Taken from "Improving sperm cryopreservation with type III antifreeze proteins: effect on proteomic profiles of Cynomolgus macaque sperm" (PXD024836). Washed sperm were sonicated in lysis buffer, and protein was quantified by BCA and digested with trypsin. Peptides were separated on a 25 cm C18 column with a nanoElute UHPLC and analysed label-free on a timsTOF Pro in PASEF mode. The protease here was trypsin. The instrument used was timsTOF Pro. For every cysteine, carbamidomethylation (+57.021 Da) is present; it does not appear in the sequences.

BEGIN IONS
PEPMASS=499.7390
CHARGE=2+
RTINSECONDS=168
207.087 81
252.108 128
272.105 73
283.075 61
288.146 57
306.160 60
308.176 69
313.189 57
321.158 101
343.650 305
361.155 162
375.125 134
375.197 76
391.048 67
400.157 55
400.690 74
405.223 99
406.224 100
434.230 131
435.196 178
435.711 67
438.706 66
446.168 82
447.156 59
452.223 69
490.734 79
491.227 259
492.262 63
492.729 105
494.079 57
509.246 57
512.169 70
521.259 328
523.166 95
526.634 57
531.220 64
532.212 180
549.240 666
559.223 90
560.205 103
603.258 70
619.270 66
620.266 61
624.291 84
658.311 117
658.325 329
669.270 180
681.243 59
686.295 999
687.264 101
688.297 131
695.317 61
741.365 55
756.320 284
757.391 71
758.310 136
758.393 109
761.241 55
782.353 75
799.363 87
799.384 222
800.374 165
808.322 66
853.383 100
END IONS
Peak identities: {"y(2) +MR": 306.160, "y(3) +E": 435.196, "y(4) +N": 549.240, "y(5) +H": 686.295, "y(5)(2+)": 343.650, "y(6) +I": 799.384, "y(7)(2+) +A": 435.711, "b(3) +QAI": 313.189, "y(2)-H2O": 288.146, "y(4)-H2O": 531.220, "y(4)-NH3": 532.212, "y(5)-NH3": 669.270, "y(6)-NH3": 782.353, "y(7)-NH3": 853.383, "p-H2O(2+)": 490.734, "p-NH3(2+)": 491.227, "internal HN": 252.108}
Likeliest peptide: QAIHNEMR (99%)
PTMs: none | Molecular formula: C40H67N15O13S | Calculated monoisotopic mass: 997.4763 Da | Precursor error: -12.9 ppm | Bond coverage: 6 of 7 | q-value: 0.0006 | Precursor neutral mass: 997.463 Da | Residues the ladder does not order: M7-R8